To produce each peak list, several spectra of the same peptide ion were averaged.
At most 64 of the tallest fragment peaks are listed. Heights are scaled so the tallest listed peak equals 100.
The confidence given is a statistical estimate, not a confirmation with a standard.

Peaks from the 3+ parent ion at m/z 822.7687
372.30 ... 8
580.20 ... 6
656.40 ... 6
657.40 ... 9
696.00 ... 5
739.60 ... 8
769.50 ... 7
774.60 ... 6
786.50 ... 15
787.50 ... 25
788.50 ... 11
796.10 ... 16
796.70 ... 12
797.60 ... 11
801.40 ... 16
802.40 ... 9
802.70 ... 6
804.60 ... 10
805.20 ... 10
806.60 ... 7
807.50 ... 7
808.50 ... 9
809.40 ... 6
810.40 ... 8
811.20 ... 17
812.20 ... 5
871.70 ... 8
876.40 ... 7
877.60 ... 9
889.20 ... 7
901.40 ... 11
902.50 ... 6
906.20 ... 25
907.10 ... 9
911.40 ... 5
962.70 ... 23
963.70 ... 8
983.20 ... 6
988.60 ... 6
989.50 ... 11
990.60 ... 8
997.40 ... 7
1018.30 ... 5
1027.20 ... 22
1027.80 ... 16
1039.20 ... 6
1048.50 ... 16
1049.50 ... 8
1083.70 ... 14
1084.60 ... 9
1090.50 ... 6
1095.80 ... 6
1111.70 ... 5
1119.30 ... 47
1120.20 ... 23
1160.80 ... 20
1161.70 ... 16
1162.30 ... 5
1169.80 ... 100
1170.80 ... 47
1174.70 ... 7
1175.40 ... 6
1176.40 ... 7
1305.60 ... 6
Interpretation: KTAIELGYLTAEQFDEWVKPK
Posterior probability: 99%
Modifications: none
Elemental formula: C115H176N26O34
Theoretical neutral mass: 2465.2842 Da
Share of listed intensity explained: 49%
Cleavages seen: 16 of 20
Stretches of unproven order: E12-Q13, W17-V18, K19-K21
Explained peaks: [(372.30, "y3"), (656.40, "b6"), (657.40, "y5"), (786.50, "y6"), (796.10, "y13++"), (876.40, "b8"), (877.60, "y14++"), (901.40, "y7"), (902.50, "y7 isotope"), (906.20, "y15++"), (962.70, "y16++"), (989.50, "b9"), (990.60, "b9 isotope"), (1027.20, "y17++"), (1048.50, "y8"), (1049.50, "y8 isotope"), (1083.70, "y18++"), (1090.50, "b10"), (1119.30, "y19++"), (1160.80, "b20++ or y20-H2O++"), (1169.80, "y20++"), (1305.60, "y10")]

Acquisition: The sample material stems from Rattus norvegicus. The method of fragmentation was CID. Expect fragment mass errors of up to 0.5 m/z.